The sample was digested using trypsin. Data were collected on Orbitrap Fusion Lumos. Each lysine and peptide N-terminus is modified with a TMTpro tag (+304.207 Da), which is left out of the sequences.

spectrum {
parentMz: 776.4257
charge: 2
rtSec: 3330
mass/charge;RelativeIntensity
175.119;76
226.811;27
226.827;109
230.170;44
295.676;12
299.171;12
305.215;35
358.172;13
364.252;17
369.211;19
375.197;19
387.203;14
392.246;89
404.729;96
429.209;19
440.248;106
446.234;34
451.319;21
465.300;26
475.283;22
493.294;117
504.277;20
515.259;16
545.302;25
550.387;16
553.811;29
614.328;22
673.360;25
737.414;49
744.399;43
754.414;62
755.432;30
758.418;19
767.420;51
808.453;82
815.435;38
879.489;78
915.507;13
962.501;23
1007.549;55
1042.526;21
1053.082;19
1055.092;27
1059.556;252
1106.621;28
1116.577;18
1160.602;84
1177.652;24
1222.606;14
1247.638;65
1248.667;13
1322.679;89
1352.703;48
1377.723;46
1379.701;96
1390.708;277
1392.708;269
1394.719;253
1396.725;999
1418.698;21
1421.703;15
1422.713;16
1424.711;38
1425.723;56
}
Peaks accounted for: y1 +R 175.119, y3 +AE 375.197, y4 +A 446.234, y5 +V 545.302, y6 +Q 673.360, y7 +A 744.399, y8 +A 815.435, y9 +F 962.501, y10 +P 1059.556, y11 +T 1160.602, b1 +S 392.246, b2 +T 493.294, b4 +PF 737.414, b5 +A 808.453, b6 +A 879.489, b7 +Q 1007.549, b8 +V 1106.621, b9 +A 1177.652, b11 +AE 1377.723, y3-NH3 358.172, y4-NH3 429.209, y10-NH3 1042.526, b2-H2O 475.283, a1 364.252, a2 465.300, parent-H2O²⁺ 767.420, internal AQV 299.171, internal PFAA 387.203, internal PFAAQ 515.259, internal PFAAQV 614.328, cleaved tag 305.215
Best candidate: STPFAAQVAAER (very high)
Modified residues: only the fixed ones
Monoisotopic mass: 1550.8377 Da
Cleavages seen: 10 of 11
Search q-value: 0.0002
Observed mass: 1550.837 Da
Residues the ladder does not order: A10-E11